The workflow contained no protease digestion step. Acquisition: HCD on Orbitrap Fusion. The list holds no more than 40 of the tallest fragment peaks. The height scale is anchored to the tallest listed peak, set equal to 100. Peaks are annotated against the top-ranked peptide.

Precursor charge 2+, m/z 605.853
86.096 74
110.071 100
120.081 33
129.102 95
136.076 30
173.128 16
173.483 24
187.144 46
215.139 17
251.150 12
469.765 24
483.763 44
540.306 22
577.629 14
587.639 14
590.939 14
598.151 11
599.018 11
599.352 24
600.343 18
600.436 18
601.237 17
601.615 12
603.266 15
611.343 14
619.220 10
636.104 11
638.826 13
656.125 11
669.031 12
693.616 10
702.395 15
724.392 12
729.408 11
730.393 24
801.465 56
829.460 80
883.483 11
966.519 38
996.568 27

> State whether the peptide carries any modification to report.
The answer is no.

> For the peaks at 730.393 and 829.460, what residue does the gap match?
Between the peaks lies a gap of 99.067, matching valine (V), for which the residue mass is 99.068.

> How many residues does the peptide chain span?
10 amino acid residues.

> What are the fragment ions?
[(86.096, "Imm-L/I"), (110.071, "Imm-H"), (187.144, "a2"), (215.139, "b2"), (251.150, "int. HL"), (483.763, "b8^2+"), (540.306, "b9^2+"), (599.352, "b5"), (702.395, "a6"), (730.393, "b6"), (801.465, "a7"), (829.460, "b7"), (883.483, "y7"), (966.519, "b8"), (996.568, "y8")]

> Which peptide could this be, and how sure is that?
#1 TLLDRMVHLL (prob. 0.98)

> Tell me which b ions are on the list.
b2, b5, b6, b7, b8 and b9.